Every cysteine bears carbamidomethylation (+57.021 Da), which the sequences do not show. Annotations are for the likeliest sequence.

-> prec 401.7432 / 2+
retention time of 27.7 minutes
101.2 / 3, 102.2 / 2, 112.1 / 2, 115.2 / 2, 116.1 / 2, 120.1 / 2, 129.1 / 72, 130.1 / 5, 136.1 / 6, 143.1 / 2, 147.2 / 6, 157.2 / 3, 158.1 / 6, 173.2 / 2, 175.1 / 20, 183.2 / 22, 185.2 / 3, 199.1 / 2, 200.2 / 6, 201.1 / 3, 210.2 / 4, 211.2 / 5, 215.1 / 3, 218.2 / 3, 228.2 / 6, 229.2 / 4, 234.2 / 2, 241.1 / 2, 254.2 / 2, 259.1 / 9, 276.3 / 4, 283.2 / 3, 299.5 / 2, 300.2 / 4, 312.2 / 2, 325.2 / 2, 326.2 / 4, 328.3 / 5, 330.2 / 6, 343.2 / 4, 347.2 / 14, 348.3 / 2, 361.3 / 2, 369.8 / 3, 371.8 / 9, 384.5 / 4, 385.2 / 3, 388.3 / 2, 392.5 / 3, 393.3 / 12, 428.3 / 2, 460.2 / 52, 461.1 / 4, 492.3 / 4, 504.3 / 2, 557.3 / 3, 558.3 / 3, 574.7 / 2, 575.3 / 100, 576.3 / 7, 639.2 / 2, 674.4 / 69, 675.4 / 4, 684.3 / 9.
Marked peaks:
* 175.1 = y(1) +R
* 276.3 = y(2) +T
* 347.2 = y(3) +A
* 460.2 = y(4) +L
* 575.3 = y(5) +D
* 674.4 = y(6) +V
* 228.2 = b(2) +KV
* 343.2 = b(3) +D
* 158.1 = y(1)-NH3
* 259.1 = y(2)-NH3
* 330.2 = y(3)-NH3
* 557.3 = y(5)-H2O
* 558.3 = y(5)-NH3
* 210.2 = b(2)-H2O
* 211.2 = b(2)-NH3
* 325.2 = b(3)-H2O
* 326.2 = b(3)-NH3
* 101.2 = a(1)
* 200.2 = a(2)
* 428.3 = a(4)
* 461.1 = y(4) isotope
* 576.3 = y(5) isotope
* 675.4 = y(6) isotope
Top hit: KVDLATR
Posterior probability: 99%
Modified residues: none
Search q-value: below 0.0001
Observed mass: 801.472 Da

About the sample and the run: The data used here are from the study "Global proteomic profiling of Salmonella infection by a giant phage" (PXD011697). The sample was prepared from Salmonella phage SPN3US. Sample details: material: cells; medium: M9CA medium with glucose. Proteins were cut into peptides with trypsin. Measured on Orbitrap Fusion Lumos. MS2 resolution: low (0.5 m/z tolerance).